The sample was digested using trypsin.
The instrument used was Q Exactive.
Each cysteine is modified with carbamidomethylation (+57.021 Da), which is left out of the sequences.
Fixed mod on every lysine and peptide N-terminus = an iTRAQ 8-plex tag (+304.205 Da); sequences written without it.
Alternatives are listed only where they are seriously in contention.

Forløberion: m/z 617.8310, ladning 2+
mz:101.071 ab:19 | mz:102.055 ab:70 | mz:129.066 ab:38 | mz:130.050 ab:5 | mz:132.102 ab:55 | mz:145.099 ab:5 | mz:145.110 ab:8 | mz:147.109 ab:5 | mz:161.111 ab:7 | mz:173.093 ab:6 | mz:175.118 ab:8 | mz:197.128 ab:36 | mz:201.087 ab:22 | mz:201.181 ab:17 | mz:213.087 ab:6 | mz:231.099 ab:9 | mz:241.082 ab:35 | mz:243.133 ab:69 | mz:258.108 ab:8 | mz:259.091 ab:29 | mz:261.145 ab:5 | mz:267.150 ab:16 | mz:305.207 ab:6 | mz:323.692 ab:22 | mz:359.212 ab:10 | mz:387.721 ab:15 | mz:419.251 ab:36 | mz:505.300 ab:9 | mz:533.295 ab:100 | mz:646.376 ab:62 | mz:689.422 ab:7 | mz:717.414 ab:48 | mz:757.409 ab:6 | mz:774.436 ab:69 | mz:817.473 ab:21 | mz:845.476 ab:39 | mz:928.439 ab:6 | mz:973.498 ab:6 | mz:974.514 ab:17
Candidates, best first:
#1 NNLAGAEEL (99%)
Modified residues: only the fixed ones
Chemical formula: C45[13C]7H87N14[15N]O19
Explained intensity: 81%
Observed mass: 1233.647 Da
Specificity: one end was not made by the enzyme
Stretches of unproven order: none
Explained peaks: 533.30 = b2, 102.06 = imm E, 774.44 = b5, 243.13 = y2-H2O, 646.38 = b3, 132.10 = y1, 717.41 = b4, 845.48 = b6, 129.07 = int. AG, 419.25 = b1, 241.08 = int. EE-H2O, 259.09 = int. EE, 201.09 = int. AE, 817.47 = a6, 101.07 = int. AG-CO, 974.51 = b7, 505.30 = a2, 258.11 = int. GAE, 689.42 = a4, 757.41 = b5-NH3, 173.09 = int. AE-CO, 261.15 = y2